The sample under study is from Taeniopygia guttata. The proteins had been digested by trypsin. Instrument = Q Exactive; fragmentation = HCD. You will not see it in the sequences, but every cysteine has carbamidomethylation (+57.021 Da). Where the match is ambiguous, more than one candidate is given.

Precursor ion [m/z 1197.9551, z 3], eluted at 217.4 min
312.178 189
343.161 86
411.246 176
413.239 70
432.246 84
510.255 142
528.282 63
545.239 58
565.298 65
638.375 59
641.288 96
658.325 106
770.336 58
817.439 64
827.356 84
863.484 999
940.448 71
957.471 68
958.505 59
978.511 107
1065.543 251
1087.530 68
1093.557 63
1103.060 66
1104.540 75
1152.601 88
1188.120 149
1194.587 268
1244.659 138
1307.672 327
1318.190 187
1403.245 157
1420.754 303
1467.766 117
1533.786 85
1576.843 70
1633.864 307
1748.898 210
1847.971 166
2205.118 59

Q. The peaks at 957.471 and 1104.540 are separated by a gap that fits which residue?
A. The distance between the peaks is 147.069, which fits the residue mass of phenylalanine (F), 147.068.

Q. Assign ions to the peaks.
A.
- 312.178: y2 +HR
- 411.246: y3 +V
- 638.375: y5 +QV
- 863.484: y7 +PQ
- 432.246: y7++
- 978.511: y8 +D
- 1065.543: y9 +S
- 1194.587: y10 +E
- 1307.672: y11 +L
- 1420.754: y12 +I
- 1576.843: y14 +GV
- 1633.864: y15 +G
- 817.439: y15++
- 1748.898: y16 +D
- 1847.971: y17 +V
- 2205.118: y20 +DEI
- 1103.060: y20++
- 1152.601: y21++ +V
- 1188.120: y22++ +A
- 1244.659: y23++ +L
- 1318.190: y24++ +F
- 1403.245: y26++ +GL
- 1467.766: y27++ +E
- 413.239: b4
- 658.325: b6 +NM
- 957.471: b9 +EGL
- 1104.540: b10 +F
- 510.255: b5-NH3
- 770.336: b7-NH3
- 827.356: b8-NH3
- 940.448: b9-NH3
- 343.161: int(LDN)

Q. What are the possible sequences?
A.
- ALLDNMEGLFLAVDEIVDGGVILESDPQQVVHR: near certain

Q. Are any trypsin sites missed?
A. The peptide contains none.

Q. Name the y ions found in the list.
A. y2, y3, y5, y7, y8, y9, y10, y11, y12, y14, y15, y16, y17, y20, y21, y22, y23, y24, y26 and y27.

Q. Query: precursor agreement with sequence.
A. The theoretical m/z is 1197.9503, which gives an error of +4.0 ppm.